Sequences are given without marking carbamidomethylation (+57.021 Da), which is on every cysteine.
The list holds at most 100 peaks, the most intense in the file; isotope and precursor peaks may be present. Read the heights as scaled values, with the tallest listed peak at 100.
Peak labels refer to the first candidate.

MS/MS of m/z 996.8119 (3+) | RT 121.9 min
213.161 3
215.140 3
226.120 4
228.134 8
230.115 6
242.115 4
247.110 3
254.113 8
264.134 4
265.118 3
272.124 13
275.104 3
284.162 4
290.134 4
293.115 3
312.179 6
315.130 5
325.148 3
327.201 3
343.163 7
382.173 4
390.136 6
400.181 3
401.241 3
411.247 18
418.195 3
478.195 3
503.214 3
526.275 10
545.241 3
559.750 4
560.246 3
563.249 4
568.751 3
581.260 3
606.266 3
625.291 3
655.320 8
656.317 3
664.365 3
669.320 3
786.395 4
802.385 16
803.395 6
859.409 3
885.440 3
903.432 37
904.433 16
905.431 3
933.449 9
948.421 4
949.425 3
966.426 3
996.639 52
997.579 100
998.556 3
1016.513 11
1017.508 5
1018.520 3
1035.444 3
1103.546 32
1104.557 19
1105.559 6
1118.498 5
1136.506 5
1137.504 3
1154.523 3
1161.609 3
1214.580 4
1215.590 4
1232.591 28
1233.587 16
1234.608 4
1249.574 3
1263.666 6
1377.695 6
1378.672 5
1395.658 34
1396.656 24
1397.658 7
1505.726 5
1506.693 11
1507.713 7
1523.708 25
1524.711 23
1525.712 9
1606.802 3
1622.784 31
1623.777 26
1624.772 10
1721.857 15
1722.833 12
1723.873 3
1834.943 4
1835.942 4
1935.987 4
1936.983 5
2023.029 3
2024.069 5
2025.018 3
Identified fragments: 213.161 is internal-LV, 215.140 is internal-TL, 228.134 is internal-VQ, 230.115 is internal-TAG, 265.118 is internal-YE-CO, 272.124 is b(3)-H2O, 275.104 is internal-YE-H2O, 290.134 is b(3), 293.115 is internal-YE, 312.179 is y(2), 315.130 is internal-GEQ, 327.201 is internal-VVQ, 343.163 is b(4)-H2O, 400.181 is b(5)-H2O, 401.241 is internal-STLV, 411.247 is y(3), 418.195 is b(5), 478.195 is internal-YGEQ, 526.275 is y(4), 563.249 is b(6)-H2O, 581.260 is b(6), 655.320 is y(5), 656.317 is y(5) iso1, 802.385 is y(6), 803.395 is y(6) iso1, 885.440 is y(7)-H2O, 903.432 is y(7), 904.433 is y(7) iso1, 905.431 is y(7) iso2, 948.421 is b(10)-H2O, 949.425 is b(10)-H2O iso1, 966.426 is b(10), 1016.513 is y(8), 1017.508 is y(8) iso1, 1018.520 is y(8) iso2, 1035.444 is b(11)-H2O, 1103.546 is y(9), 1104.557 is y(9) iso1, 1105.559 is y(9) iso2, 1136.506 is b(12)-H2O, 1137.504 is b(12)-H2O iso1, 1214.580 is y(10)-H2O, 1215.590 is y(10)-H2O iso1, 1232.591 is y(10), 1233.587 is y(10) iso1, 1249.574 is b(13)-H2O, 1395.658 is y(11), 1396.656 is y(11) iso1, 1397.658 is y(11) iso2, 1505.726 is y(12)-H2O, 1506.693 is y(12)-NH3, 1523.708 is y(12), 1524.711 is y(12) iso1, 1525.712 is y(12) iso2, 1622.784 is y(13), 1623.777 is y(13) iso1, 1624.772 is y(13) iso2, 1721.857 is y(14), 1834.943 is y(15), 1835.942 is y(15) iso1, 1935.987 is y(16), 1936.983 is y(16) iso1, 2023.029 is y(17)
Assignment: TSTAGYGEQASTLVVQYESITFEDVHR
Estimated confidence: 99%
Close rivals: none close
Elemental formula: C130H198N34O47 | Monoisotopic mass: 2987.4149 Da | Matched intensity: 66% | Bond coverage: 19 of 26 | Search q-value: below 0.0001 | Protein: Uncharacterized protein (Rmet_1780, Q1LMG7) | Organism: Cupriavidus metallidurans | Residues whose order the peaks leave open: T1-T3, A4-G5, G7-A10, H26-R27

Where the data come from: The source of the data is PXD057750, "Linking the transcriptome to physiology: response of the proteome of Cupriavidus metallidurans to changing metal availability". Species sampled: Cupriavidus metallidurans CH34. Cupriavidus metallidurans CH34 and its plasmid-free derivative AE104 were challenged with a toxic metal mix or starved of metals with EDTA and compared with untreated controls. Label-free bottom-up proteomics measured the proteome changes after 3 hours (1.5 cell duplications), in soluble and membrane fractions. Conditions of this sample: medium: Tris-buffered mineral salt medium with sodium gluconate. Enzymatic digestion was performed using trypsin. Tandem mass spectra were obtained on Orbitrap Exploris 480 by means of HCD fragmentation.